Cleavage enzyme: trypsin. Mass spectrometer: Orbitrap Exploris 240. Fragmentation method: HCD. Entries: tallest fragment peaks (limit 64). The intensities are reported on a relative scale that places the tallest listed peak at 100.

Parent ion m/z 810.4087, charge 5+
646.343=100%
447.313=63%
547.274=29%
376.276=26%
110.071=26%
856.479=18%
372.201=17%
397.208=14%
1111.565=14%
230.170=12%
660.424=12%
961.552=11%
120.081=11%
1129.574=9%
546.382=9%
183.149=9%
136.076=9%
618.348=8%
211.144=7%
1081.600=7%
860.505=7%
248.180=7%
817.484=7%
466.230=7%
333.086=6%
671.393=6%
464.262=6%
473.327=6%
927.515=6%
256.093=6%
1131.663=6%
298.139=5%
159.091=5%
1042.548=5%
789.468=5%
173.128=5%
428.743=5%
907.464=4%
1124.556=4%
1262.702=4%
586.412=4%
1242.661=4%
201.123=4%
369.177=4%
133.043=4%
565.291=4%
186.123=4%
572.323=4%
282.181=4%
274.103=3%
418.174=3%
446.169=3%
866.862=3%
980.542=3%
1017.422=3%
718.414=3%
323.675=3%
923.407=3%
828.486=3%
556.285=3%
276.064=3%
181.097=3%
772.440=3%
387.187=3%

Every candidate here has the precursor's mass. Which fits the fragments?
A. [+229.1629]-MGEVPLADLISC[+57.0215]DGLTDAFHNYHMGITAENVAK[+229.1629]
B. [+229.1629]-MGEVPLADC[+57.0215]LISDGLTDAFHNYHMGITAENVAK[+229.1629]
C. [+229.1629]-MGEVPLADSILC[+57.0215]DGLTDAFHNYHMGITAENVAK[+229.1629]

C ([+229.1629]-MGEVPLADSILC[+57.0215]DGLTDAFHNYHMGITAENVAK[+229.1629]).

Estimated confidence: 0.99
Fragment annotation: 110.071 [Imm-H], 120.081 [Imm-F], 133.043 [Imm-C(cam)], 136.076 [Imm-Y], 173.128 [internal SI-CO], 183.149 [internal PL-CO], 201.123 [internal SI], 211.144 [internal PL], 230.170 [cleaved tag], 256.093 [internal ADS-H2O], 274.103 [internal ADS], 276.064 [internal C[+57.0215]D], 282.181 [internal PLA], 333.086 [internal C[+57.0215]DG], 376.276 [y1], 387.187 [internal LADS], 397.208 [internal PLAD], 446.169 [internal LC[+57.0215]DG], 447.313 [y2], 546.382 [y3], 547.274 [b3], 618.348 [a4], 646.343 [b4], 660.424 [y4], 772.440 [y5-NH3], 789.468 [y5], 828.486 [a6], 856.479 [b6], 860.505 [y6], 907.464 [y14++], 927.515 [b7], 961.552 [y7], 1042.548 [b8], 1111.565 [b9-H2O], 1124.556 [y18++], 1129.574 [b9], 1131.663 [y9], 1242.661 [b10], 1262.702 [y10]